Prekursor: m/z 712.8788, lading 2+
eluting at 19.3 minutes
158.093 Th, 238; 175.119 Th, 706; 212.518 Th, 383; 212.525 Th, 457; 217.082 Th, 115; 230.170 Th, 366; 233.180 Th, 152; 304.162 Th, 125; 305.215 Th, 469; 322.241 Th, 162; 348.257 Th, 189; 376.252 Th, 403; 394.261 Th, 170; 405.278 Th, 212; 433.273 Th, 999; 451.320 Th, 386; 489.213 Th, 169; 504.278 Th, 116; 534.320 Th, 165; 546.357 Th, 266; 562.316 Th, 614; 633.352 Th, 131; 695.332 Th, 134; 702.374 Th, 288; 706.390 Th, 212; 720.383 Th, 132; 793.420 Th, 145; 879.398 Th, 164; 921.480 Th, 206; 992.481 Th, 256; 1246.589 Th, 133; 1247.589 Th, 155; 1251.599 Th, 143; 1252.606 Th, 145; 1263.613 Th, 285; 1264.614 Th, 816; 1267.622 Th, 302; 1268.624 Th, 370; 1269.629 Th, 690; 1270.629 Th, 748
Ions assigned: 433.273 (b1), 175.119 (y1), 305.215 (whole tag), 546.357 (b2), 992.481 (y8), 158.093 (y1-NH3), 405.278 (a1), 706.390 (b3), 921.480 (b5), 489.213 (internal IC[Carbamidomethyl]SQ), 879.398 (y7), 793.420 (b4), 304.162 (y2), 504.278 (y4)
Top candidate: [TMTpro]-QIC[Carbamidomethyl]SQLSER
Probability correct: 99%
Chemical formula: C52[13C]7H102N16[15N]2O20S
Intensity explained: 35%
Protein's organism: Rattus norvegicus
Precursor neutral mass: 1423.743 Da

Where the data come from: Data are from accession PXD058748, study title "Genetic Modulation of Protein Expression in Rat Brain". The sample was sourced from Rattus norvegicus. The sample: material: whole brain. Digestion: trypsin. Recorded with HCD fragmentation (instrument: Orbitrap Fusion).